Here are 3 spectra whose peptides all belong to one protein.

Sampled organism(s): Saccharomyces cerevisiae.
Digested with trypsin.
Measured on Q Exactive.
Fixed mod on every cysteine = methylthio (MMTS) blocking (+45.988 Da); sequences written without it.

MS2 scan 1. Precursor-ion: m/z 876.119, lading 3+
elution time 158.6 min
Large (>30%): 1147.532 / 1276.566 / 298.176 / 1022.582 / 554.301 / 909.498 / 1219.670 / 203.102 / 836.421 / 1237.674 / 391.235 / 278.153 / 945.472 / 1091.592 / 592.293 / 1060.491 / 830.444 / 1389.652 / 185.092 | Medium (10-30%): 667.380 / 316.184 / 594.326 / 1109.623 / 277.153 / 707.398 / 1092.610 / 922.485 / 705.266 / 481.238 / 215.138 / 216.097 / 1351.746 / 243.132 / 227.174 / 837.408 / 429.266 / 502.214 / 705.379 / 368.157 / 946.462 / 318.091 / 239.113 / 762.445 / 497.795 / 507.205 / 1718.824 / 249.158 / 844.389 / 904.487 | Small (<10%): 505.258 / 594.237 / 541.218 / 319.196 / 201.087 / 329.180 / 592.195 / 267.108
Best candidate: TTIILTHELSQIESDDYLYLMK, firm
Peak assignments: 1147.532 (y9); 1276.566 (y10); 298.176 (b3-H2O); 1022.582 (b9); 554.301 (y4); 909.498 (b8); 1219.670 (b11-H2O); 203.102 (b2); 1237.674 (b11); 391.235 (y3); 278.153 (y2); 945.472 (y7); 1091.592 (b10-H2O); 1060.491 (y8); 830.444 (y6); 1389.652 (y11); 185.092 (b2-H2O); 667.380 (y5); 316.184 (b3); 1109.623 (b10); 277.153 (internal-YL); 481.238 (internal-LTHE); 215.138 (internal-TI); 216.097 (internal-SQ); 243.132 (internal-EL); 227.174 (internal-II); 429.266 (b4); 368.157 (internal-THE); 318.091 (internal-SDD); 239.113 (internal-TH); 762.445 (b7-H2O); 507.205 (internal-DDYL); 249.158 (internal-YL-CO); 329.180 (internal-LSQ); 267.108 (internal-HE)

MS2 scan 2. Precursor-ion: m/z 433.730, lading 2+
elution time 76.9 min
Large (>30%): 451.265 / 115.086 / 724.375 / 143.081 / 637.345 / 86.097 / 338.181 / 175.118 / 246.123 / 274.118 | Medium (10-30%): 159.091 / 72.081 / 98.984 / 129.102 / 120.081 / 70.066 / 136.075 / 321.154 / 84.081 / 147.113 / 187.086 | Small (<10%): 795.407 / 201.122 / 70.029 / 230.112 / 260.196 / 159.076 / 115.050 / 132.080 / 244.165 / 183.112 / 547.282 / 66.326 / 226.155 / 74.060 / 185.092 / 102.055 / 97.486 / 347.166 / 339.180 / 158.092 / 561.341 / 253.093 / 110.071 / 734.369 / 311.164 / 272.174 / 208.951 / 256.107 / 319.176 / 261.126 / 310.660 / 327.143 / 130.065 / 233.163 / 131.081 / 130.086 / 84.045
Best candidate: AASWIYR, firm
Peak assignments: 451.265 (y3); 115.086 (a2); 724.375 (y5); 143.081 (b2); 637.345 (y4); 86.097 (imm. L/I); 338.181 (y2); 175.118 (y1); 246.123 (internal-SW-CO); 274.118 (internal-SW); 159.091 (imm. W); 136.075 (imm. Y); 321.154 (y2-NH3); 795.407 (y6); 230.112 (b3); 159.076 (internal-AS); 158.092 (y1-NH3); 256.107 (internal-SW-H2O); 319.176 (y4²⁺); 310.660 (y4-NH3²⁺); 131.081 (internal-AS-CO)

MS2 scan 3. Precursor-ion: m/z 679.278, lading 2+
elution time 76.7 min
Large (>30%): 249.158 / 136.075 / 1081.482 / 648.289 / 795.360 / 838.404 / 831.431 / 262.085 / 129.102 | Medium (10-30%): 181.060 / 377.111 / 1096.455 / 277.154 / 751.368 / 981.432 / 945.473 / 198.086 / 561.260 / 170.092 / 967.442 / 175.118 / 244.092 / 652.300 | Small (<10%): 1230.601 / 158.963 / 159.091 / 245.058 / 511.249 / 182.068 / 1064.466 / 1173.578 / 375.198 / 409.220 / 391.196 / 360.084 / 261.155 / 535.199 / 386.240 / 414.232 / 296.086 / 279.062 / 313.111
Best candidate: NM(ox)DWFSGENNK, firm
Peak assignments: 648.289 (y6); 795.360 (y7); 262.085 (b2); 129.102 (y1-H2O); 377.111 (b3); 1096.455 (y9); 981.432 (y8); 198.086 (b2-CH4SO); 561.260 (y5); 159.091 (imm. W); 245.058 (b2-NH3); 375.198 (y3); 360.084 (b3-NH3); 261.155 (y2); 313.111 (b3-CH4SO)

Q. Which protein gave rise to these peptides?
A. Alpha-factor-transporting ATPase (STE6, P12866).

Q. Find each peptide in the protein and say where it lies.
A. TTIILTHELSQIESDDYLYLMK (556-577), NMDWFSGENNK (807-817), AASWIYR (1011-1017).

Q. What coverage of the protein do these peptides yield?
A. The sequence coverage is 40 of 1290 residues, equal to 3%.